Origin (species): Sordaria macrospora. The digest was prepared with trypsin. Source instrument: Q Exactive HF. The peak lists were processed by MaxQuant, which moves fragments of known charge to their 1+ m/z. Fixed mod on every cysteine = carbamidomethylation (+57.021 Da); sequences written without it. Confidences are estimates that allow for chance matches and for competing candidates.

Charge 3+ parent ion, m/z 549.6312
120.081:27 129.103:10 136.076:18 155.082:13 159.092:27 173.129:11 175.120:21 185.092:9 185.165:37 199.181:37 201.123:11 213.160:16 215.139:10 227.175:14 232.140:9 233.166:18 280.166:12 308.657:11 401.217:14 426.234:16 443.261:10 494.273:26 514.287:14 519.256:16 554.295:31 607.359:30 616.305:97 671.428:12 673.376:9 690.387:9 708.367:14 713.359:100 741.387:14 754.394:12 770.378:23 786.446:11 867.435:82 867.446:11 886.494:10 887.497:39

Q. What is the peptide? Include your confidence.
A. LLPSLQQPGPPGTEGR
Confidence in the match: very strong
Competing matches: none

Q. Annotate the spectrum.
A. 155.082: internal PG; 173.129: internal SL-CO; 175.120: y1; 185.092: internal PS; 199.181: a2; 201.123: internal SL; 227.175: b2; 232.140: y2; 308.657: y6++; 426.234: internal PSLQ; 519.256: y5; 554.295: internal PSLQQ; 616.305: y6; 713.359: y7; 770.378: y8; 867.435: y9

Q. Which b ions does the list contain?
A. b2.

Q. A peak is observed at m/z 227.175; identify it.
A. The m/z 227.175 peak is b2, meaning the first 2 residues (LL), charge 1+.